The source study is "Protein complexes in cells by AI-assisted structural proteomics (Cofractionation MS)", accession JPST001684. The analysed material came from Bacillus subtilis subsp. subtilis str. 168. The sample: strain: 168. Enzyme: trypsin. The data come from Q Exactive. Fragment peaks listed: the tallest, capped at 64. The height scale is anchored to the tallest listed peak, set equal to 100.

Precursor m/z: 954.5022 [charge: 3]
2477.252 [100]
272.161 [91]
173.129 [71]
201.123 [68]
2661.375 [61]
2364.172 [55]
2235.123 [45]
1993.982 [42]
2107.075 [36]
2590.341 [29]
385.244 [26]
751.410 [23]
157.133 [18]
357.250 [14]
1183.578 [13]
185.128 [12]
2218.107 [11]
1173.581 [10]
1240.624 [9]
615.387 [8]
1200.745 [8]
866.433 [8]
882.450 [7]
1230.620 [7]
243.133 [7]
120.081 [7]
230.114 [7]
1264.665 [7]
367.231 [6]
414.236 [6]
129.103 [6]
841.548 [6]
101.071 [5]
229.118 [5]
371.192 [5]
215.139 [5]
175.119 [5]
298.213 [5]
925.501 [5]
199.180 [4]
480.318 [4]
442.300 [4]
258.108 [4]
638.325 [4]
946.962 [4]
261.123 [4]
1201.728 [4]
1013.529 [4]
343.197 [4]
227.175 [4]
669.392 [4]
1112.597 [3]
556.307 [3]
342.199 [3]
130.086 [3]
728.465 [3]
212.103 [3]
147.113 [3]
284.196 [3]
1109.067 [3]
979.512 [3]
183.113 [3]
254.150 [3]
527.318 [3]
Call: TVAILEQLTEE[+14.0157]QLDREIDLTSAFGR 50%; alternatively TVAILEQLTEEQLD[+14.0157]REIDLTSAFGR 25%
Neutral mass: 2860.485 Da
Assignments (best match):
* 175.119 = y1
* 638.325 = y6
* 751.410 = y7
* 866.433 = y8
* 979.512 = y9
* 1264.665 = y11
* 882.450 = y15++
* 946.962 = y16++
* 1993.982 = y17
* 2107.075 = y18
* 2235.123 = y19
* 2364.172 = y20
* 2477.252 = y21
* 2590.341 = y22
* 2661.375 = y23
* 201.123 = b2
* 272.161 = b3
* 385.244 = b4
* 1112.597 = b19++
* 2218.107 = y19-NH3
* 1109.067 = y19-H2O++
* 1173.581 = y20-H2O++
* 1230.620 = y21-NH3++
* 183.113 = b2-H2O
* 254.150 = b3-H2O
* 367.231 = b4-H2O
* 480.318 = b5-H2O
* 173.129 = a2
* 357.250 = a4
* 157.133 = int AI-CO
* 185.128 = int AI
* 199.180 = int IL-CO
* 215.139 = int LT
* 227.175 = int IL
* 229.118 = int LD
* 230.114 = int EQ-CO
* 243.133 = int LE
* 258.108 = int EQ
* 284.196 = int VAI
* 298.213 = int AIL
* 343.197 = int QLT
* 371.192 = int LEQ
* 101.071 = Q immonium
* 120.081 = F immonium